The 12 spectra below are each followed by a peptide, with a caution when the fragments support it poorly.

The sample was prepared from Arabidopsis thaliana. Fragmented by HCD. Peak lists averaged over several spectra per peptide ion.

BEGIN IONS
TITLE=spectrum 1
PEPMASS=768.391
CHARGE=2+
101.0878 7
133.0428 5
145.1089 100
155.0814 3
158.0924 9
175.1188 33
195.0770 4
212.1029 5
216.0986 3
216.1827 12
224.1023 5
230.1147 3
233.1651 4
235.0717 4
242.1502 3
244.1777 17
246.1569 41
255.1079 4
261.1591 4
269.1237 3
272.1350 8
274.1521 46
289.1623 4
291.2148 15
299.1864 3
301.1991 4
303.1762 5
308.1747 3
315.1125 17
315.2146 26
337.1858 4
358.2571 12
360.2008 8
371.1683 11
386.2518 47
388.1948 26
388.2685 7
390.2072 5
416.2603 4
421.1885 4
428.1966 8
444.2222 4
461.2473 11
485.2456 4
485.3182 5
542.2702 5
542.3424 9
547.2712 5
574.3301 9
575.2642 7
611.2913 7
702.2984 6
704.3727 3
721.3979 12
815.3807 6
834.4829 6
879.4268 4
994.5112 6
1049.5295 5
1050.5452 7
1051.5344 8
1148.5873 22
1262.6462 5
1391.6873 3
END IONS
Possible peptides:
1. (+144.10)-ENPGC(+57.02)LFIATNR - 99%
Modified residues: an iTRAQ 4-plex tag on the N-terminus and carbamidomethylation on C5
Share of listed intensity explained: 66%
Bonds covered: 11 of 11
Interpreted peaks: {"133.0428": "imm. C(cam)", "145.1089": "tag ion", "155.0814": "int(PG)", "158.0924": "y1-NH3", "175.1188": "y1", "212.1029": "int(NP)", "216.0986": "int(TN)", "233.1651": "int(LF-CO)", "246.1569": "a1", "261.1591": "int(LF)", "269.1237": "int(NPG)", "272.1350": "y2-NH3", "274.1521": "b1", "289.1623": "y2", "315.1125": "int(PGC(+57.02))", "360.2008": "a2", "371.1683": "b2-NH3", "388.1948": "b2", "390.2072": "y3", "421.1885": "int(C(+57.02)LF)", "428.1966": "int(PGC(+57.02)L)", "444.2222": "y4-NH3", "461.2473": "y4", "485.2456": "b3", "542.2702": "b4", "574.3301": "y5", "575.2642": "int(PGC(+57.02)LF)", "702.2984": "b5", "704.3727": "y6-NH3", "721.3979": "y6", "815.3807": "b6", "834.4829": "y7", "994.5112": "y8", "1051.5344": "y9", "1148.5873": "y10"}

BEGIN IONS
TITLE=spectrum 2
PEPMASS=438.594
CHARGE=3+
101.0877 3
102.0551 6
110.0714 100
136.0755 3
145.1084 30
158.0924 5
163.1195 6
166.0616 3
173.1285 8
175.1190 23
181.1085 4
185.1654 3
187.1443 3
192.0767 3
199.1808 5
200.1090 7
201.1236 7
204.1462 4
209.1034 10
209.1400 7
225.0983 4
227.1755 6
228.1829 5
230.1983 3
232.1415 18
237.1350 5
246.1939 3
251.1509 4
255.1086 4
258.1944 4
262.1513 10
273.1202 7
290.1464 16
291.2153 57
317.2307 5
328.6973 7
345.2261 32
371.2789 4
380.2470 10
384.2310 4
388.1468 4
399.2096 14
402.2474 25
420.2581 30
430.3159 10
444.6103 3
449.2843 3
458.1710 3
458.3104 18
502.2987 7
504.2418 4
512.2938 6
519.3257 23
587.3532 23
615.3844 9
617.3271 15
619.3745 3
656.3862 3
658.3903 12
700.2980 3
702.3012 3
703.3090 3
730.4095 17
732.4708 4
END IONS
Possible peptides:
1. (+144.10)-SLIEAHVEK(+144.10) - 70%
2. (+144.10)-SLIQ(+0.98)AHVEK(+144.10) - 20%
Interpreted peaks, taking the likeliest candidate: {"102.0551": "imm. E", "110.0714": "imm. H", "145.1084": "tag ion", "181.1085": "int(AH-CO)", "199.1808": "int(LI-CO)", "204.1462": "a1", "209.1034": "int(AH)", "209.1400": "int(HV-CO)", "227.1755": "int(LI)", "232.1415": "b1", "237.1350": "int(HV)", "291.2153": "y1", "317.2307": "a2", "328.6973": "y4^2", "345.2261": "b2", "402.2474": "y2-H2O", "420.2581": "y2", "430.3159": "a3", "458.3104": "b3", "502.2987": "y3-NH3", "519.3257": "y3", "587.3532": "b4", "656.3862": "y4", "658.3903": "b5"}

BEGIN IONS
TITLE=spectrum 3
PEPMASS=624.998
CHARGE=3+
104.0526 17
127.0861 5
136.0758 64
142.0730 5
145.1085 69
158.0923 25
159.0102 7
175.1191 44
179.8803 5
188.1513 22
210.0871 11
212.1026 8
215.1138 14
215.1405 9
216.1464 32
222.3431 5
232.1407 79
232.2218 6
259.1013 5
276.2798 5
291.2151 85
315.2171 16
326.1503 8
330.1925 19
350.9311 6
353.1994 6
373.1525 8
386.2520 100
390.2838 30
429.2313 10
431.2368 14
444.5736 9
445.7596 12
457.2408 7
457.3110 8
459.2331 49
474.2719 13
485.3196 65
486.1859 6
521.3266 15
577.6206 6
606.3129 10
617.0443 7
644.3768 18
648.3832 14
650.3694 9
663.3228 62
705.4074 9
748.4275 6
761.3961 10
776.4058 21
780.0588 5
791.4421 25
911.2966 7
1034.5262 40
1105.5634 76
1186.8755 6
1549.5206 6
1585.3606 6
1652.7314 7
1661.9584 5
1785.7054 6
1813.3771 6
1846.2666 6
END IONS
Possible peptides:
1. (+144.10)-AVAVYGTSAMQEMVK(+144.10) - 99%
Modified residues: an iTRAQ 4-plex tag on the N-terminus and an iTRAQ 4-plex tag on K15
Share of listed intensity explained: 43%
Bonds covered: 10 of 14
Species: Arabidopsis thaliana
Interpreted peaks: {"104.0526": "imm. M", "136.0758": "imm. Y", "145.1085": "tag ion", "188.1513": "a1", "216.1464": "b1", "291.2151": "y1", "315.2171": "b2", "386.2520": "b3", "390.2838": "y2", "485.3196": "b4", "521.3266": "y3", "648.3832": "b5", "650.3694": "y4", "705.4074": "b6", "761.3961": "y5-NH3"}

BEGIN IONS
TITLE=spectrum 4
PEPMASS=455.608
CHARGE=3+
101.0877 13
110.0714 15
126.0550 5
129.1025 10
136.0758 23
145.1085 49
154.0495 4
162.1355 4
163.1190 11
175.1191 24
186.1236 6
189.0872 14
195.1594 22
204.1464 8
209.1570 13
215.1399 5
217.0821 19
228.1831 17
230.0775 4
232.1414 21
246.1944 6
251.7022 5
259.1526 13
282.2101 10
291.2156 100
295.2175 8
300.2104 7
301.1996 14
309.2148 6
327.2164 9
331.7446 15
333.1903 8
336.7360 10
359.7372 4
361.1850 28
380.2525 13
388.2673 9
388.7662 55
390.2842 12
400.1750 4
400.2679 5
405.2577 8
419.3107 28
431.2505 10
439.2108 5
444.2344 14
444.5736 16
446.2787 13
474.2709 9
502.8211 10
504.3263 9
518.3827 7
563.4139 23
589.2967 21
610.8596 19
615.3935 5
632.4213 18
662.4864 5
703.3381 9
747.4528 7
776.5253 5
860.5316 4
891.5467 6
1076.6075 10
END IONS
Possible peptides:
1. (+144.10)-SEIDNVK(+144.10)K(+144.10) - 99%
Modified residues: an iTRAQ 4-plex tag on the N-terminus, an iTRAQ 4-plex tag on K7 and an iTRAQ 4-plex tag on K8
Share of listed intensity explained: 46%
Bonds covered: 7 of 7
Interpreted peaks: {"145.1085": "tag ion", "204.1464": "a1", "230.0775": "int(DN)", "232.1414": "b1", "282.2101": "y2^2", "291.2156": "y1", "331.7446": "y3^2", "333.1903": "a2", "361.1850": "b2", "380.2525": "y4-NH3^2", "388.7662": "y4^2", "446.2787": "y5^2", "474.2709": "b3", "502.8211": "y6^2", "563.4139": "y2", "589.2967": "b4", "662.4864": "y3", "703.3381": "b5", "776.5253": "y4", "891.5467": "y5"}

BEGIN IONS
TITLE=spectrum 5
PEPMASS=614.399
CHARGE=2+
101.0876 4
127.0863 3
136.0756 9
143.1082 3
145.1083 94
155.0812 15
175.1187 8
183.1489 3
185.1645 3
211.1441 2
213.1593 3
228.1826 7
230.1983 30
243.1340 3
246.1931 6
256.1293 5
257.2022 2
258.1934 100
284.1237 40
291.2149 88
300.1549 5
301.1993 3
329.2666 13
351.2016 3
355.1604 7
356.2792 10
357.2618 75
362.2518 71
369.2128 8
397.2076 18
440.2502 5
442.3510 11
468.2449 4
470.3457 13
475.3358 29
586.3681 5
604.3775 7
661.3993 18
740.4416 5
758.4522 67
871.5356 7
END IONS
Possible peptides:
1. (+144.10)-LVLPGELAK(+144.10) - 99%
Modified residues: an iTRAQ 4-plex tag on the N-terminus and an iTRAQ 4-plex tag on K9
Share of listed intensity explained: 90%
Bonds covered: 8 of 8
Interpreted peaks: {"127.0863": "int(PG-CO)", "145.1083": "tag ion", "155.0812": "int(PG)", "183.1489": "int(LP-CO)", "185.1645": "int(VL-CO)", "211.1441": "int(LP)", "213.1593": "int(VL)", "230.1983": "a1", "243.1340": "int(EL)", "258.1934": "b1", "284.1237": "int(PGE)", "291.2149": "y1", "300.1549": "int(GEL)", "329.2666": "a2", "357.2618": "b2", "362.2518": "y2", "397.2076": "int(LPGE)", "442.3510": "a3", "468.2449": "int(PGELA)", "470.3457": "b3", "475.3358": "y3", "586.3681": "y4-H2O", "604.3775": "y4", "661.3993": "y5", "740.4416": "y6-H2O", "758.4522": "y6", "871.5356": "y7"}

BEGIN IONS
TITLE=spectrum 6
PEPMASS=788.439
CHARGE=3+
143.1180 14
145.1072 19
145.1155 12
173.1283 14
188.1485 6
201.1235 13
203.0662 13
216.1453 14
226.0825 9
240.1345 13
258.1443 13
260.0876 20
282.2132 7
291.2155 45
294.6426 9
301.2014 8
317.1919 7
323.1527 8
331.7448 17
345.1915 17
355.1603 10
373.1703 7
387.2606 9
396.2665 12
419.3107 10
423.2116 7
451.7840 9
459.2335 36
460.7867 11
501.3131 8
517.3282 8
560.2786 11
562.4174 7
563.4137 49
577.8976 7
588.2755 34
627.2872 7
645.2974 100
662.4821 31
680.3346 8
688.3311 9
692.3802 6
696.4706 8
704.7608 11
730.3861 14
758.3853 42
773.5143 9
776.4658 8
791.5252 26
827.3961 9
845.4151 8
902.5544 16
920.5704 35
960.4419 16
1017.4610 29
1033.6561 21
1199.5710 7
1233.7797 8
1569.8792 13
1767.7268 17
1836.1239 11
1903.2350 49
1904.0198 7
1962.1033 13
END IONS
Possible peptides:
1. (+144.10)-AENEGLSDGLSLIEEVK(+144.10)K(+144.10) - 99%
Modified residues: an iTRAQ 4-plex tag on the N-terminus, an iTRAQ 4-plex tag on K17 and an iTRAQ 4-plex tag on K18
Share of listed intensity explained: 75%
Bonds covered: 16 of 17
Species: Arabidopsis thaliana
Interpreted peaks: {"145.1072": "tag ion", "173.1283": "int(LS-CO)", "201.1235": "int(LS)", "203.0662": "int(SD)", "216.1453": "b1", "240.1345": "int(GLS-H2O)", "258.1443": "int(GLS)", "260.0876": "int(SDG)", "282.2132": "y2^2", "291.2155": "y1", "317.1919": "a2", "331.7448": "y3^2", "345.1915": "b2", "373.1703": "int(GLSD)", "387.2606": "y4-H2O^2", "396.2665": "y4^2", "451.7840": "y5-H2O^2", "459.2335": "b3", "460.7867": "y5^2", "501.3131": "int(EVK(+144.10))", "517.3282": "y6^2", "560.2786": "a4", "563.4137": "y2", "588.2755": "b4", "627.2872": "b5-H2O", "645.2974": "b5", "662.4821": "y3", "730.3861": "a6", "758.3853": "b6", "773.5143": "y4-H2O", "791.5252": "y4", "827.3961": "b7-H2O", "845.4151": "b7", "902.5544": "y5-H2O", "920.5704": "y5", "960.4419": "b8", "1017.4610": "b9", "1033.6561": "y6", "1199.5710": "b11-H2O", "1233.7797": "y8"}

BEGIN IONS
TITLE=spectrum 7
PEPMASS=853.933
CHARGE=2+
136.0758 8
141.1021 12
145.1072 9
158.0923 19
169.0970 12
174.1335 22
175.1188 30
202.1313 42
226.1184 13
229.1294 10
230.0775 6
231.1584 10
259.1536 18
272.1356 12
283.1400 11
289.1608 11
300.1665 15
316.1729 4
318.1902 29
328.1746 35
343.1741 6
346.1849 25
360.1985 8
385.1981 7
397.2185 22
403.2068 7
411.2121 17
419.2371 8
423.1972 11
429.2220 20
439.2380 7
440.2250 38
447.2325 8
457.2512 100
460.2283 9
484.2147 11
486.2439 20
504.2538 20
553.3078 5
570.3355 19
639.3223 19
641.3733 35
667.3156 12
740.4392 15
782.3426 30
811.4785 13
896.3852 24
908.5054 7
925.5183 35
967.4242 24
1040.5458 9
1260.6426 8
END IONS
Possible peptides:
1. (+144.10)-GGSTGYDNAVALPAGGR - 99%
Modified residues: an iTRAQ 4-plex tag on the N-terminus
Share of listed intensity explained: 86%
Bonds covered: 15 of 16
Interpreted peaks: {"136.0758": "imm. Y", "141.1021": "int(PA-CO)", "145.1072": "tag ion", "158.0923": "y1-NH3", "169.0970": "int(PA)", "174.1335": "a1", "175.1188": "y1", "202.1313": "b1", "226.1184": "int(PAG)", "230.0775": "int(DN)", "231.1584": "a2", "259.1536": "b2", "272.1356": "y3-NH3", "283.1400": "int(PAGG)", "289.1608": "y3", "318.1902": "a3", "328.1746": "b3-H2O", "343.1741": "y4-NH3", "346.1849": "b3", "360.1985": "y4", "419.2371": "a4", "429.2220": "b4-H2O", "440.2250": "y5-NH3", "447.2325": "b4", "457.2512": "y5", "486.2439": "b5-H2O", "504.2538": "b5", "553.3078": "y6-NH3", "570.3355": "y6", "639.3223": "a6", "641.3733": "y7", "667.3156": "b6", "740.4392": "y8", "782.3426": "b7", "811.4785": "y9", "896.3852": "b8", "925.5183": "y10", "967.4242": "b9", "1040.5458": "y11", "1260.6426": "y13"}

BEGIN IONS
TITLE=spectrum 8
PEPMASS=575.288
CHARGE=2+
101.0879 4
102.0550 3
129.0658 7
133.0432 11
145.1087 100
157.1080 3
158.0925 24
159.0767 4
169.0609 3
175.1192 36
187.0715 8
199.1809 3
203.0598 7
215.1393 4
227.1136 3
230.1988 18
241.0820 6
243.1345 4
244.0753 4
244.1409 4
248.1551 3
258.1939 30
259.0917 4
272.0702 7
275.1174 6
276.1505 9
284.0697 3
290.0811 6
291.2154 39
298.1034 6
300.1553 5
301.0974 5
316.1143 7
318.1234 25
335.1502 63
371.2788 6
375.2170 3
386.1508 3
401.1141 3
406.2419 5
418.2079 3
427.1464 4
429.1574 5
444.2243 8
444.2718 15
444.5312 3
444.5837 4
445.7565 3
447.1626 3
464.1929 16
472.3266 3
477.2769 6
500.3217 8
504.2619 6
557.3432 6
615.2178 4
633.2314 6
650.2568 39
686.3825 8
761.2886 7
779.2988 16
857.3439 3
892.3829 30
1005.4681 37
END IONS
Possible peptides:
1. (+144.10)-LLEGEEC(+57.02)R - 99%
Modified residues: an iTRAQ 4-plex tag on the N-terminus and carbamidomethylation on C7
Share of listed intensity explained: 71%
Bonds covered: 7 of 7
Interpreted peaks: {"102.0550": "imm. E", "133.0432": "imm. C(cam)", "145.1087": "tag ion", "157.1080": "y1-H2O", "158.0925": "y1-NH3", "159.0767": "int(EG-CO)", "169.0609": "int(EG-H2O)", "175.1192": "y1", "187.0715": "int(EG)", "215.1393": "int(LE-CO)", "230.1988": "a1", "241.0820": "int(EE-H2O)", "243.1345": "int(LE)", "258.1939": "b1", "259.0917": "int(EE)", "272.0702": "int(EC(+57.02)-H2O)", "290.0811": "int(EC(+57.02))", "298.1034": "int(EGE-H2O)", "300.1553": "int(LEG)", "316.1143": "int(EGE)", "318.1234": "y2-NH3", "335.1502": "y2", "371.2788": "b2", "447.1626": "y3-NH3", "464.1929": "y3", "472.3266": "a3", "500.3217": "b3", "557.3432": "b4", "633.2314": "y5-NH3", "650.2568": "y5", "686.3825": "b5", "761.2886": "y6-H2O", "779.2988": "y6", "892.3829": "y7"}

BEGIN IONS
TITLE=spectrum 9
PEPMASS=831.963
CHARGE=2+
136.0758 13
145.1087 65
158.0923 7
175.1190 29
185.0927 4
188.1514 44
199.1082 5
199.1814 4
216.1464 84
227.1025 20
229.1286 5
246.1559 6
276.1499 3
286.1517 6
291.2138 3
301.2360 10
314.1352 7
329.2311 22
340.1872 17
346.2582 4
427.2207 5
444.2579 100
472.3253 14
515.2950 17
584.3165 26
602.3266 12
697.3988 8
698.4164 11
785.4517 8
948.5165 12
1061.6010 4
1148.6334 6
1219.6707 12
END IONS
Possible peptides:
1. (+144.10)-AIDASIYSPELIAR - 99%
Modified residues: an iTRAQ 4-plex tag on the N-terminus
Share of listed intensity explained: 97%
Bonds covered: 11 of 13
Species: Arabidopsis thaliana
Interpreted peaks: {"136.0758": "imm. Y", "145.1087": "tag ion", "158.0923": "y1-NH3", "175.1190": "y1", "185.0927": "int(SP)", "188.1514": "a1", "199.1082": "int(PE-CO)", "216.1464": "b1", "227.1025": "int(PE)", "229.1286": "y2-NH3", "246.1559": "y2", "301.2360": "a2", "314.1352": "int(SPE)", "329.2311": "b2", "340.1872": "int(PEL)", "427.2207": "int(SPEL)", "444.2579": "b3", "472.3253": "y4", "515.2950": "b4", "584.3165": "b5-H2O", "602.3266": "b5", "697.3988": "b6-H2O", "698.4164": "y6", "785.4517": "y7", "948.5165": "y8", "1061.6010": "y9", "1148.6334": "y10", "1219.6707": "y11"}

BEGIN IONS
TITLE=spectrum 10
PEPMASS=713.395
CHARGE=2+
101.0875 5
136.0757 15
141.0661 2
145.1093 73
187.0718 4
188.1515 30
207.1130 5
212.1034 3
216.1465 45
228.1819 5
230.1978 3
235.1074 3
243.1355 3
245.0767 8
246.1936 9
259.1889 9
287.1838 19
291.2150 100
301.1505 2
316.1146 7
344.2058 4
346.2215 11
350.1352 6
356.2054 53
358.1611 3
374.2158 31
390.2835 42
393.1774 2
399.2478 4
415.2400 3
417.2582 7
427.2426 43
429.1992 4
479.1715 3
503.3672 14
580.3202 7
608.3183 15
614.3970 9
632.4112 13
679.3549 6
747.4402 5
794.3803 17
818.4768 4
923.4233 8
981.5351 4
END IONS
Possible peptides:
1. (+144.10)-AASAYADELVK(+144.10) - 99%
Modified residues: an iTRAQ 4-plex tag on the N-terminus and an iTRAQ 4-plex tag on K11
Share of listed intensity explained: 93%
Bonds covered: 10 of 10
Species: Arabidopsis thaliana
Interpreted peaks: {"136.0757": "imm. Y", "145.1093": "tag ion", "187.0718": "int(AD)", "188.1515": "a1", "207.1130": "int(AY-CO)", "216.1465": "b1", "235.1074": "int(AY)", "243.1355": "int(EL)", "245.0767": "int(DE)", "259.1889": "a2", "287.1838": "b2", "291.2150": "y1", "316.1146": "int(ADE)", "346.2215": "a3", "350.1352": "int(YAD)", "356.2054": "b3-H2O", "358.1611": "int(DEL)", "374.2158": "b3", "390.2835": "y2", "393.1774": "int(ASAY)", "427.2426": "b4-H2O", "429.1992": "int(ADEL)", "479.1715": "int(YADE)", "503.3672": "y3", "580.3202": "a5", "608.3183": "b5", "614.3970": "y4-H2O", "632.4112": "y4", "679.3549": "b6", "747.4402": "y5", "794.3803": "b7", "818.4768": "y6", "923.4233": "b8", "981.5351": "y7"}

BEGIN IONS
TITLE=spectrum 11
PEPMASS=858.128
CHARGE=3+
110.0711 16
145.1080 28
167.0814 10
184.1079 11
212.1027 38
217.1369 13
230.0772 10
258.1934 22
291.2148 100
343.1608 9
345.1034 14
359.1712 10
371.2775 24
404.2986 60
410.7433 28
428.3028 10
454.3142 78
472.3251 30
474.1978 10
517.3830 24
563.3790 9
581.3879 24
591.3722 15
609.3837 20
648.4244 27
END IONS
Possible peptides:
1. (+144.10)-IITHPNFN(+0.98)GNTLDNDIMLIK(+144.10) - 65%
2. (+144.10)-IITHPNFNGN(+0.98)TLDNDIMLIK(+144.10) - 15%
3. (+144.10)-IITHPNFNGNTLDN(+0.98)DIMLIK(+144.10) - 10%
Interpreted peaks, taking the likeliest candidate: {"110.0711": "imm. H", "145.1080": "tag ion", "184.1079": "int(PN-CO)", "212.1027": "int(PN)", "230.0772": "int(DN)", "258.1934": "b1", "291.2148": "y1", "343.1608": "int(LDN)", "345.1034": "int(DND)", "359.1712": "int(PNF)", "371.2775": "b2", "404.2986": "y2", "410.7433": "b6^2", "454.3142": "b3-H2O", "472.3251": "b3", "474.1978": "int(PNFN(+0.98))", "517.3830": "y3", "581.3879": "a4", "591.3722": "b4-H2O", "609.3837": "b4", "648.4244": "y4"}

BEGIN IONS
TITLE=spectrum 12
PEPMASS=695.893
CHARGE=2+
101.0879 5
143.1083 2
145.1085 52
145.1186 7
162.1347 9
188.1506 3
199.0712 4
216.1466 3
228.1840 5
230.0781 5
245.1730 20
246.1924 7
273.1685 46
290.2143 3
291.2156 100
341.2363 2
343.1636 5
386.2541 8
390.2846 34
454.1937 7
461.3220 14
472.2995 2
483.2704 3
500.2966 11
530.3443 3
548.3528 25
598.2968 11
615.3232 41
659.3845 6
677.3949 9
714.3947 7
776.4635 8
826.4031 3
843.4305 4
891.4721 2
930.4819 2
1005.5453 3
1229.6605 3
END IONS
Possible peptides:
1. (+144.10)-QLNDVESAVK(+144.10) - 99%
Modified residues: an iTRAQ 4-plex tag on the N-terminus and an iTRAQ 4-plex tag on K10
Share of listed intensity explained: 87%
Bonds covered: 9 of 9
Species: Arabidopsis thaliana
Interpreted peaks: {"145.1085": "tag ion", "230.0781": "int(ND)", "245.1730": "a1", "273.1685": "b1", "291.2156": "y1", "343.1636": "int(LND)", "386.2541": "b2", "390.2846": "y2", "461.3220": "y3", "472.2995": "a3", "483.2704": "b3-NH3", "500.2966": "b3", "530.3443": "y4-H2O", "548.3528": "y4", "598.2968": "b4-NH3", "615.3232": "b4", "659.3845": "y5-H2O", "677.3949": "y5", "714.3947": "b5", "776.4635": "y6", "826.4031": "b6-NH3", "843.4305": "b6", "930.4819": "b7", "1005.5453": "y8"}